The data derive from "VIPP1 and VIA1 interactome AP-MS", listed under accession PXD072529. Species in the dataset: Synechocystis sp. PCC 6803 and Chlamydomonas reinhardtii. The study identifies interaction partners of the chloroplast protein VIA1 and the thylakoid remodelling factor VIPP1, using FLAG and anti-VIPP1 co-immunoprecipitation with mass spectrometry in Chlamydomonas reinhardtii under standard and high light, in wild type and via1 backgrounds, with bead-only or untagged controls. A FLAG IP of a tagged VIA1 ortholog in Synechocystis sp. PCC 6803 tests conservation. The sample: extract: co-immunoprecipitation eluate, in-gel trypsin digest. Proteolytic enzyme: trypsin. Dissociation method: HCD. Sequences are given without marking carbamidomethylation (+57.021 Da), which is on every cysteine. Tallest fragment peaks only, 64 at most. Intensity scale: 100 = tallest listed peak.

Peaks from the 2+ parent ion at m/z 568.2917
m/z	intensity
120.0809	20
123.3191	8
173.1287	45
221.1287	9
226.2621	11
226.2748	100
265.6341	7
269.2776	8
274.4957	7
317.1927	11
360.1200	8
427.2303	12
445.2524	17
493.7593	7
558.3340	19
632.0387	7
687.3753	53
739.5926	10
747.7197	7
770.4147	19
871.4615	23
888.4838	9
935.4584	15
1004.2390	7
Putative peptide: SLTM[Oxidation]ELQAAR (confident)
Mods: oxidation on M4
Theoretical neutral mass: 1134.5703 Da
Error: -1.3 ppm
Bond coverage: 5 of 9
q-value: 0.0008
Protein's organism: Chlamydomonas reinhardtii
Neutral mass: 1134.569 Da
Marked peaks:
173.1287,a2
317.1927,y3
445.2524,y4
558.3340,y5
687.3753,y6
770.4147,y7-CH4SO
871.4615,y8-CH4SO
935.4584,y8